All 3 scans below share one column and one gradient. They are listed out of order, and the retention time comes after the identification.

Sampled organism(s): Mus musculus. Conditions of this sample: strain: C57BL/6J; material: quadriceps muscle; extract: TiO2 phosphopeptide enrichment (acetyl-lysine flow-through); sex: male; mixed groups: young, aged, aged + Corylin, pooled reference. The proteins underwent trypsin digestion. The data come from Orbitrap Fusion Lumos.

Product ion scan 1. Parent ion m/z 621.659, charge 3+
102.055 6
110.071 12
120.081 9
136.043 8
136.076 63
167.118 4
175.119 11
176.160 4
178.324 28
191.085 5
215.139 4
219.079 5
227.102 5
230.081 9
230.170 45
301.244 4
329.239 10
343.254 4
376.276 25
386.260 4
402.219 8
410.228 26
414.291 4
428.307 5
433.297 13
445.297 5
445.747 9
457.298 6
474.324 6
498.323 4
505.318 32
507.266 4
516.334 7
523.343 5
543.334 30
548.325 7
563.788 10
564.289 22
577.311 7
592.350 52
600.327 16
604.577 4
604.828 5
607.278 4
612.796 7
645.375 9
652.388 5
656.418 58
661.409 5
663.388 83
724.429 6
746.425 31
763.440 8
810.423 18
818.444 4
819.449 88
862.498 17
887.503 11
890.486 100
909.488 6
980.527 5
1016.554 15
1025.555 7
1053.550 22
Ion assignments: 505.318 -> y2, 592.350 -> y3, 663.388 -> y4, 810.423 -> y5, 329.239 -> b1, 428.307 -> b2, 543.334 -> b3, 656.418 -> b4, 819.449 -> b5, 890.486 -> b6, 1053.550 -> b7, 645.375 -> y4-H2O, 746.425 -> y5-CH4SO, 909.488 -> y6-CH4SO, 980.527 -> y7-CH4SO, 301.244 -> a1, 1025.555 -> a7, 600.327 -> p-CH4SO+++, 191.085 -> M(+15.99)A-CO internal, 219.079 -> M(+15.99)A internal, 445.297 -> SK(+229.16) internal, 498.323 -> ASK(+229.16)-H2O internal, 516.334 -> ASK(+229.16) internal, 102.055 -> imm(E), 136.076 -> imm(Y), 230.170 -> tag ion
Plausible peptides:
1. (+229.16)-VVDLM(+31.99)AYM(+15.99)ASK(+229.16)E (0.90)
Elution time: 56.7 minutes

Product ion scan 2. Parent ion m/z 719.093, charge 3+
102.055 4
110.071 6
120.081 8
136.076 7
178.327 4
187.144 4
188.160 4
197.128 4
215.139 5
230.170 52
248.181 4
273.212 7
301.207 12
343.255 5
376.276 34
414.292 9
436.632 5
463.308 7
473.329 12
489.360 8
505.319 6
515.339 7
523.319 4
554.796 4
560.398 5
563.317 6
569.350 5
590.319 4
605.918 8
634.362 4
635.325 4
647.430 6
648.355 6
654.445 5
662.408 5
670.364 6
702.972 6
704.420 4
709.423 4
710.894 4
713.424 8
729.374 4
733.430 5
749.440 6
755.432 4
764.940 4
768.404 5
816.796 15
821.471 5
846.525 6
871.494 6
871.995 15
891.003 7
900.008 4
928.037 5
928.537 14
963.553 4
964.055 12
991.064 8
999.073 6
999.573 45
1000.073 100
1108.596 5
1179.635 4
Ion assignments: 376.276 -> y1, 489.360 -> y2, 560.398 -> y3, 647.430 -> y4, 846.525 -> y6, 871.494 -> y14++, 928.037 -> y15++, 301.207 -> b1, 414.292 -> b2, 515.339 -> b3, 662.408 -> b4, 749.440 -> b5, 563.317 -> b8++, 1108.596 -> b8-NH3, 1179.635 -> b9-NH3, 590.319 -> b9-NH3++, 710.894 -> b11-NH3++, 273.212 -> a1, 713.424 -> p-NH3+++, 120.081 -> imm(F), 136.076 -> imm(Y), 230.170 -> tag ion
Plausible peptides:
1. (+229.16)-ALTFSYGRALQASALK(+229.16) (0.99)
Elution time: 64.8 minutes

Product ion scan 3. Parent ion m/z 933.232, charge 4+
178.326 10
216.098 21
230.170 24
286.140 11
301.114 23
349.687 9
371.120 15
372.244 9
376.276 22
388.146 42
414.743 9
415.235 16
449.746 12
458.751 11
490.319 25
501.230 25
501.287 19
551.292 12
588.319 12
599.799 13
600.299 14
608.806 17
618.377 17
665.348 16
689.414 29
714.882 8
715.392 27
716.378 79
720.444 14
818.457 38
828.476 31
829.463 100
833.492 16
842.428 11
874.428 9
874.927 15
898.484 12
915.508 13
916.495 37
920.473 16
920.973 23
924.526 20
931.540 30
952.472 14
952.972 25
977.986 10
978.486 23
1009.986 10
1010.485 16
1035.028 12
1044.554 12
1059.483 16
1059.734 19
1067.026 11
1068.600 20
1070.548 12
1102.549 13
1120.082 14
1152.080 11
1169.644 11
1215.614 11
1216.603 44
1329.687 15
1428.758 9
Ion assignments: 376.276 -> y1, 490.319 -> y2, 618.377 -> y3, 689.414 -> y4, 818.457 -> y5, 931.540 -> y6, 1068.600 -> y7, 1169.644 -> y8, 874.428 -> y13++, 952.472 -> y15++, 1009.986 -> y16++, 372.244 -> b2, 501.287 -> b3, 588.319 -> b4, 716.378 -> b5, 829.463 -> b6, 916.495 -> b7, 1044.554 -> b8, 1216.603 -> b10, 1329.687 -> b11, 1428.758 -> b12, 842.428 -> y13-CH4SO++, 920.473 -> y15-CH4SO++, 977.986 -> y16-CH4SO++, 898.484 -> b7-H2O, 216.098 -> SQ internal, 286.140 -> GDL internal, 301.114 -> QGD internal, 388.146 -> SQGD internal, 230.170 -> tag ion, 874.927 -> y13++ iso1, 920.973 -> y15-CH4SO++ iso1, 952.972 -> y15++ iso1, 978.486 -> y16-CH4SO++ iso1, 1010.485 -> y16++ iso1
Plausible peptides:
1. (+229.16)-AAQ(+0.98)SQLSQGDLVVAIDGVNTDTM(+15.99)THLEAQNK(+229.16) (0.99)
Elution time: 65.5 minutes